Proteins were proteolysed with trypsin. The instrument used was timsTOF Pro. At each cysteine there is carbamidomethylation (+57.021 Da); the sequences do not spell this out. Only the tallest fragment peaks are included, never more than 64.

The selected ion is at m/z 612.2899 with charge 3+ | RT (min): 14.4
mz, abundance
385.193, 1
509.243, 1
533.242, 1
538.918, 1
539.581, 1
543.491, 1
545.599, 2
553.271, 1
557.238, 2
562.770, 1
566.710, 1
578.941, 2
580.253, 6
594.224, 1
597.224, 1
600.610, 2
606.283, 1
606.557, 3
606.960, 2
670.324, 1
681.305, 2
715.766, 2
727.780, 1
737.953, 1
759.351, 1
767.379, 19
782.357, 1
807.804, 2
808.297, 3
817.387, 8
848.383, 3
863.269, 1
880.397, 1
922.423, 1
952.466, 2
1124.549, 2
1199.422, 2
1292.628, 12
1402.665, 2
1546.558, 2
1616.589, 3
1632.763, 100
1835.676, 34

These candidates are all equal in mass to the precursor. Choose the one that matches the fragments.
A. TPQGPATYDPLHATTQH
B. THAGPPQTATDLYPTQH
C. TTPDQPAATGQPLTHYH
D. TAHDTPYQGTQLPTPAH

C, sequence TTPDQPAATGQPLTHYH.

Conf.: 99%
Ions assigned: 1632.76: y15, 767.38: y6, 1292.63: y12, 952.47: y8, 1402.67: y13-H2O, 557.24: y4, 1124.55: y10, 922.42: b10-H2O, 759.35: y14-H2O++, 782.36: b8, 606.28: parent-H2O+++, 562.77: y10++, 670.32: y5